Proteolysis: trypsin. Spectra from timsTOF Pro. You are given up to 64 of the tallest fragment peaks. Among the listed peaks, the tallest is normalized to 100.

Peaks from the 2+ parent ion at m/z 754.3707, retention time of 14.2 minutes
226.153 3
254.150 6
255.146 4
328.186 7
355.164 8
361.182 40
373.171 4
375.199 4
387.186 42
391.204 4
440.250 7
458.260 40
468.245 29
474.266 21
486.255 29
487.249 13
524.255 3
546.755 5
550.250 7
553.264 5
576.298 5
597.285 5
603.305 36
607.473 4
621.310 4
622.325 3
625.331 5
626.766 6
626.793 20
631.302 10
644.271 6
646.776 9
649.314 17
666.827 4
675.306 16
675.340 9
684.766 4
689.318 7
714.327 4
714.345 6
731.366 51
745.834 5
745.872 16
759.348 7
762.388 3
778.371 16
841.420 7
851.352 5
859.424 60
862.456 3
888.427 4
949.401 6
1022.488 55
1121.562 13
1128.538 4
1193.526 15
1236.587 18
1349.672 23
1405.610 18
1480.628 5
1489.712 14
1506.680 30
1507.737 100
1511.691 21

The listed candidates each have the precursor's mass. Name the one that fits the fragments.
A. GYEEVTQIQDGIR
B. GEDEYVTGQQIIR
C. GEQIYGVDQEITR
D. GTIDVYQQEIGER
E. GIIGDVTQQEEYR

Candidate D: GTIDVYQQEIGER. Looking at matched b and y ions, we get 0 for A, 1 for B, 0 for C, 13 for D and 0 for E.

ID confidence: 0.99
Annotated peaks: 361.18 = y3+ +GER, 474.27 = y4+ +I, 603.31 = y5+ +E, 731.37 = y6+ +Q, 859.42 = y7+ +Q, 1022.49 = y8+ +Y, 1121.56 = y9+ +V, 1236.59 = y10+ +D, 1349.67 = y11+ +I, 675.34 = y11++, 387.19 = b4+, 486.26 = b5+ +V, 649.31 = b6+ +Y, 714.35 = y6-NH3+, 841.42 = y7-H2O+, 666.83 = y11-NH3++, 254.15 = b3-H2O+, 468.25 = b5-H2O+, 631.30 = b6-H2O+, 458.26 = a5+, 1507.74 = prec+, 328.19 = internal-IDV